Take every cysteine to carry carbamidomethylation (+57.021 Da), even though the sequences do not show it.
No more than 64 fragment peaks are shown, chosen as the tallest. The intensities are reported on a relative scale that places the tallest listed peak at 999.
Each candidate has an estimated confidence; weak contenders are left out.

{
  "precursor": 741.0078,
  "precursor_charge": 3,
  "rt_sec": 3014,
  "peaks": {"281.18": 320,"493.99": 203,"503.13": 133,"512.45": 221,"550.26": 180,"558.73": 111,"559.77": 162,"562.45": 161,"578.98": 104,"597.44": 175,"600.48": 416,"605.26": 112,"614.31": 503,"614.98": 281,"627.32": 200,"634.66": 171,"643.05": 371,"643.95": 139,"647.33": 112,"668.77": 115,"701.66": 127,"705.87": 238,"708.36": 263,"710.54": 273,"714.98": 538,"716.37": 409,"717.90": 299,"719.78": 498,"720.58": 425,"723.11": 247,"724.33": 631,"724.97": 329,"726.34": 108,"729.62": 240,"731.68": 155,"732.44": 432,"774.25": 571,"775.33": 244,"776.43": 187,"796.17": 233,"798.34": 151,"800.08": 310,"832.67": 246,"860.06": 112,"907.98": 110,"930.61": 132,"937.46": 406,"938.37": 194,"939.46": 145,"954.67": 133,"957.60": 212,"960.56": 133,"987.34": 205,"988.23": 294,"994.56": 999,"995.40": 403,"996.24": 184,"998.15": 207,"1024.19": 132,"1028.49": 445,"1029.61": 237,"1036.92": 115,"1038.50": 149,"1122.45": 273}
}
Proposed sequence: IIGDHTDLYAQGYFDYDSK - good, 90%
Modifications: none
Chemical formula: C101H141N23O34
Theoretical neutral mass: 2220.0011 Da
Precursor mass error: +0.2 ppm
Intensity explained: 35%
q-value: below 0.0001
Protein match: Pyruvate:ferredoxin oxidoreductase (nifJ, A0AAC9W427)
Protein positions: 439-457
Protein's organism: Eubacterium limosum
Peak assignments: b(10)(2+) (550.26) | y(10)(2+) (597.44) | b(11)(2+) (614.31) | y(5) (627.32) | b(12)(2+) (643.05) | b(13)(2+) (724.33) | y(6) (774.25) | y(6) iso1 (775.33) | b(14)(2+) (798.34) | y(7) (937.46) | y(7) iso1 (938.37) | b(17)(2+) or y(8) (994.56) | y(17)(2+) (998.15) | b(9) (1028.49) | b(9) iso1 (1029.61) | y(9) (1122.45)

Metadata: The origin of the sample is Eubacterium limosum. Anaerobic cultures harvested at OD600 0.45; cryogrinding, RIPA and urea/thiourea lysis, TCA precipitation, trypsin digestion; 2D LC (high-pH C18, 8 fractions, then low-pH C18) on Orbitrap Fusion with CID/ETD ion-trap MS2. Sample details: strain: ATCC 8486; material: cells; medium: defined medium with 50 mM proline betaine; treatment: growth substrate proline betaine. Digestion protease: trypsin. Recorded on Orbitrap Fusion. MS2 resolution: low (0.5 m/z tolerance).